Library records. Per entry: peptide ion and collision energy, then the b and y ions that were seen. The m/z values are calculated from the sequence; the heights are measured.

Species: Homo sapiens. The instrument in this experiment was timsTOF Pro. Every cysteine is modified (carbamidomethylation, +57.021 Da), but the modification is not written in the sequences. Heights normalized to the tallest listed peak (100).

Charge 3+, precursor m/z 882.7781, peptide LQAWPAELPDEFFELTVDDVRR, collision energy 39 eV
(1074.53,100) "y18++"
(499.27,75) "b4"
(1026.01,73) "y17++"
(869.43,64) "y14++"
(242.15,52) "b2"
(313.19,49) "b3"
(1203.09,46) "y20++"
(763.39,46) "y12++"
(820.90,46) "y13++"
(925.97,40) "y15++"
(430.29,37) "y3"
(990.49,36) "y16++"
(1267.12,35) "y21++"
(759.41,6) "y6"

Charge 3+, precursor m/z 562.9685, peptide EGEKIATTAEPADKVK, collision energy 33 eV
(628.33,100) "b6"
(729.38,89) "b7"
(657.39,71) "y6"
(564.28,52) "b11++"
(489.30,50) "y4"
(830.43,48) "b8"
(901.46,39) "b9"
(560.34,24) "y5"
(786.44,23) "y7"
(374.28,17) "y3"

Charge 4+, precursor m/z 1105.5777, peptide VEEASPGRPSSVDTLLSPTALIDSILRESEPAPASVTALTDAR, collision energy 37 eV
(635.34,100) "y13++"
(1156.61,87) "y22++"
(1196.59,83) "b12"
(763.38,82) "b15++"
(358.16,79) "b3"
(551.30,76) "y11++"
(516.23,74) "b5"
(462.23,74) "y4"
(1101.59,74) "y11"
(429.20,65) "b4"
(819.92,59) "b16++"
(670.30,56) "b7"
(863.44,49) "b17++"
(1347.72,49) "y26++"
(747.40,47) "y7"
(933.50,47) "y9"
(575.31,47) "y5"
(646.35,42) "y6"
(1391.24,33) "y27++"
(462.23,29) "b9++"
(1172.63,16) "y12"
(1269.68,14) "y13"

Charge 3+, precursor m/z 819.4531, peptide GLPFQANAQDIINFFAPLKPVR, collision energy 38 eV
(709.47,100) "y6"
(355.24,58) "y6++"
(371.24,51) "y3"
(1021.56,49) "y18++"
(957.53,47) "y17++"
(464.29,45) "y8++"
(927.58,38) "y8"
(537.83,33) "y9++"
(543.29,30) "b5"
(829.47,28) "y14++"
(1095.10,27) "y19++"
(651.39,25) "y11++"
(1042.50,23) "b10"
(728.37,23) "b7"
(1074.65,20) "y9"
(1143.62,20) "y20++"
(922.01,20) "y16++"
(780.51,18) "y7"
(612.42,18) "y5"
(864.99,14) "y15++"

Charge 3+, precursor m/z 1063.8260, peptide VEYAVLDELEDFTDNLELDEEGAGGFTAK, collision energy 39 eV
(718.85,100) "y14++"
(1079.48,98) "y20++"
(580.31,79) "y6"
(775.87,77) "y15++"
(708.37,74) "y8"
(919.44,56) "b8"
(1639.74,55) "b14"
(1081.48,51) "y11"
(837.41,48) "y9"
(675.37,42) "b6"
(523.29,41) "y5"

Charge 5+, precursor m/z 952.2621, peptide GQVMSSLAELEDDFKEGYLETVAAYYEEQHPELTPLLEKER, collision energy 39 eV
(1006.01,100) "y16++"
(503.23,64) "b5"
(731.41,58) "y12++"
(703.34,56) "b7"
(825.89,51) "b15++"
(561.30,47) "y4"
(1087.54,45) "y17++"
(795.44,41) "y13++"
(884.52,40) "y7"
(1208.11,40) "y20++"
(1258.64,40) "y21++"
(432.26,38) "y3"
(304.16,37) "y2"
(1123.06,37) "y18++"
(1323.16,36) "y22++"
(674.38,33) "y5"
(285.16,31) "b3"
(1145.55,31) "b11"
(662.88,31) "y11++"
(1000.45,28) "b18++"
(590.26,27) "b6"
(859.96,24) "y14++"
(1158.58,24) "y19++"
(774.38,20) "b8"
(924.48,17) "y15++"
(1016.51,9) "b10"

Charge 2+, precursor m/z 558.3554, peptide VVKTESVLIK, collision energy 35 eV
(789.47,100) "y7"
(743.43,94) "b7"
(688.42,64) "y6"
(559.38,41) "y5"
(856.51,33) "b8"
(917.57,33) "y8"

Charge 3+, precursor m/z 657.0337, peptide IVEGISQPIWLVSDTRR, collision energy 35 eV
(729.40,100) "y12++"
(878.97,96) "y15++"
(814.45,93) "y14++"
(432.27,81) "y3"
(621.85,74) "y10++"
(785.94,66) "y13++"
(516.78,65) "y8++"
(685.88,60) "y11++"
(733.40,54) "y6"
(399.22,49) "b4"
(928.50,49) "y16++"
(1032.56,18) "y8"